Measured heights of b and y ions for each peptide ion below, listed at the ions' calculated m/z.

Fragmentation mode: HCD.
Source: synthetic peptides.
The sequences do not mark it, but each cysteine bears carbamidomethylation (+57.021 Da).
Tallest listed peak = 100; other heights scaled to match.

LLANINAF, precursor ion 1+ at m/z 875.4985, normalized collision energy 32
166.086/4 "y1"
227.175/56 "b2"
237.123/8 "y2"
298.213/26 "b3"
351.166/14 "y3"
412.255/100 "b4"
464.250/10 "y4"
525.340/30 "b5"
639.382/8 "b6"
710.420/14 "b7"

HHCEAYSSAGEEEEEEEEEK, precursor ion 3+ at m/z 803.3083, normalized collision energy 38
147.113/14 "y1"
275.125/60 "b2"
276.155/26 "y2"
282.603/21 "b4(2+)"
318.121/51 "b5(2+)"
399.653/19 "b6(2+)"
405.198/16 "y3"
435.156/11 "b3"
443.169/18 "b7(2+)"
486.685/9 "b8(2+)"
522.204/2 "b9(2+)"
534.241/32 "y4"
550.714/11 "b10(2+)"
564.198/26 "b4"
615.236/3 "b11(2+)"
635.235/100 "b5"
663.283/34 "y5"
792.326/32 "y6"
798.299/47 "b6"
885.331/20 "b7"
921.368/34 "y7"
972.363/8 "b8"
1043.400/9 "b9"
1050.411/32 "y8"
1100.421/9 "b10"
1179.453/18 "y9"
1229.464/2 "b11"
1308.496/3 "y10"
1365.518/18 "y11"

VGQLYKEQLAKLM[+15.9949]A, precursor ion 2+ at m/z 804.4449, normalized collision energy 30
157.097/6 "b2"
237.090/47 "y2"
285.156/100 "b3"
350.174/59 "y3"
398.240/34 "b4"
478.269/47 "y4"
524.297/5 "y9(2+)"
530.295/4 "b9(2+)"
549.307/33 "y5"
561.303/21 "b5"
565.814/4 "b10(2+)"
605.829/10 "y10(2+)"
629.861/7 "b11(2+)"
662.391/29 "y6"
686.403/65 "b12(2+)"
689.398/8 "b6"
726.400/7 "y12(2+)"
754.911/29 "y13(2+)"
759.921/35 "b13(2+)"
790.449/16 "y7"
818.441/18 "b7"
919.492/29 "y8"
946.499/18 "b8"
1047.587/34 "y9"
1059.583/28 "b9"
1130.620/55 "b10"
1210.650/31 "y10"
1258.715/23 "b11"
1323.734/9 "y11"
1371.799/14 "b12"

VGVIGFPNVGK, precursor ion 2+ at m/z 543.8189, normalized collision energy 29
157.097/11 "b2"
204.134/6 "y2"
256.166/50 "b3"
303.203/3 "y3"
331.187/1 "y6(2+)"
369.250/5 "b4"
416.240/8 "y8(2+)"
417.246/2 "y4"
426.271/2 "b5"
465.774/2 "y9(2+)"
514.298/44 "y5"
573.340/2 "b6"
661.367/17 "y6"
718.388/100 "y7"
831.472/58 "y8"
930.541/4 "y9"
987.562/15 "y10"

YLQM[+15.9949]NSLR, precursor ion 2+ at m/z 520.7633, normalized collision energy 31
175.119/12 "y1"
277.155/21 "b2"
288.203/6 "y2"
375.235/10 "y3"
382.690/20 "y6(2+)"
405.213/5 "b3"
439.232/13 "y7(2+)"
489.278/22 "y4"
552.249/2 "b4"
636.313/44 "y5"
764.372/100 "y6"
877.456/18 "y7"

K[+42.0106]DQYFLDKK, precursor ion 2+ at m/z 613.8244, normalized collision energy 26
147.113/33 "y1"
275.208/100 "y2"
286.140/83 "b2"
390.235/32 "y3"
414.198/47 "b3"
471.258/6 "y7(2+)"
503.319/31 "y4"
528.772/6 "y8(2+)"
577.262/33 "b4"
650.387/49 "y5"
724.330/19 "b5"
813.451/51 "y6"
837.414/13 "b6"
941.509/79 "y7"
952.441/41 "b7"
1056.536/57 "y8"
1080.536/10 "b8"

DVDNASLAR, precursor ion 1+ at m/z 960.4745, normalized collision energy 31
175.119/31 "y1"
359.240/6 "y3"
446.272/7 "y4"
515.210/15 "b5"
602.242/6 "b6"
631.352/100 "y6"
715.326/4 "b7"
746.379/5 "y7"
845.448/53 "y8"

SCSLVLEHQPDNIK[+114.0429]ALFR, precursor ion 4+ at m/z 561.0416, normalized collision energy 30
175.119/10 "y1"
248.070/46 "b2"
322.187/19 "y2"
335.102/12 "b3"
374.727/18 "y5(2+)"
431.269/12 "y6(2+)"
435.271/25 "y3"
448.186/6 "b4"
488.290/7 "y7(2+)"
506.309/100 "y4"
547.254/2 "b5"
565.637/4 "y13(3+)"
594.330/17 "y9(2+)"
598.660/12 "y14(3+)"
658.359/4 "y10(2+)"
665.365/14 "y16(3+)"
690.814/9 "b12(2+)"
726.889/15 "y11(2+)"
748.446/50 "y5"
791.410/9 "y12(2+)"
847.952/33 "y13(2+)"
897.487/36 "y14(2+)"
975.573/5 "y7"
1054.499/4 "b9"
1187.653/16 "y9"

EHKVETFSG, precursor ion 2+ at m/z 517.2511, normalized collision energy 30
163.071/100 "y2"
267.109/28 "b2"
310.140/13 "y3"
312.161/3 "b5(2+)"
362.685/5 "b6(2+)"
395.204/8 "b3"
411.187/3 "y4"
436.219/12 "b7(2+)"
452.730/19 "y8(2+)"
479.735/9 "b8(2+)"
494.272/10 "b4"
623.315/13 "b5"
724.362/14 "b6"
767.393/24 "y7"
871.431/16 "b7"

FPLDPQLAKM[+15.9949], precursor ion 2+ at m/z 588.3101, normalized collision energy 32
166.053/21 "y1"
245.128/29 "b2"
294.148/27 "y2"
352.194/9 "y6(2+)"
358.213/5 "b3"
365.185/21 "y3"
409.707/2 "y7(2+)"
473.239/41 "b4"
478.269/13 "y4"
514.776/54 "y9(2+)"
606.328/3 "y5"
698.351/8 "b6"
703.381/100 "y6"
811.435/7 "b7"
818.408/31 "y7"
882.472/10 "b8"
931.492/26 "y8"
1010.567/4 "b9"
1028.544/9 "y9"

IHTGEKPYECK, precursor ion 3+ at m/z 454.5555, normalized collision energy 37
147.113/26 "y1"
251.150/92 "b2"
307.143/100 "y2"
348.655/29 "y5(2+)"
352.198/7 "b3"
409.219/2 "b4"
412.702/2 "y6(2+)"
436.186/27 "y3"
505.734/4 "y8(2+)"
538.262/4 "b5"
556.258/5 "y9(2+)"
599.249/50 "y4"
696.302/82 "y5"
824.397/8 "y6"
953.440/2 "y7"
1010.461/4 "y8"
1111.509/3 "y9"

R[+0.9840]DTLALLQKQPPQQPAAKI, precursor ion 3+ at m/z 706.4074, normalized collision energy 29
132.102/1 "y1"
260.197/10 "y2"
273.119/4 "b2"
331.234/4 "y3"
374.167/6 "b3"
475.277/63 "y9(2+)"
499.324/28 "y5"
520.809/7 "b9(2+)"
584.838/2 "b10(2+)"
603.354/11 "y11(2+)"
627.382/2 "y6"
667.383/12 "y12(2+)"
723.925/29 "y13(2+)"
755.441/2 "y7"
780.467/35 "y14(2+)"
815.986/57 "y15(2+)"
852.494/24 "y8"
872.528/11 "y16(2+)"
923.051/19 "y17(2+)"
949.547/100 "y9"
980.565/9 "y18(2+)"
1040.610/2 "b9"
1077.605/7 "y10"
1168.668/2 "b10"
1205.700/5 "y11"

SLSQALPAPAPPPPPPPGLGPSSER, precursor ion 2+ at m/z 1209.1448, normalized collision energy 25
487.251/7 "b5"
600.335/20 "b6"
632.300/5 "y6"
644.338/5 "y13(2+)"
741.391/46 "y15(2+)"
768.425/18 "b8"
825.436/14 "y17(2+)"
909.481/100 "y19(2+)"
936.515/45 "b10"
966.023/12 "y20(2+)"
1033.568/11 "b11"
1093.564/6 "y11"
1130.620/5 "b12"
1190.616/14 "y12"
1227.673/6 "b13"
1287.669/12 "y13"
1384.722/15 "y14"
1481.775/93 "y15"
1649.865/24 "y17"
1817.954/33 "y19"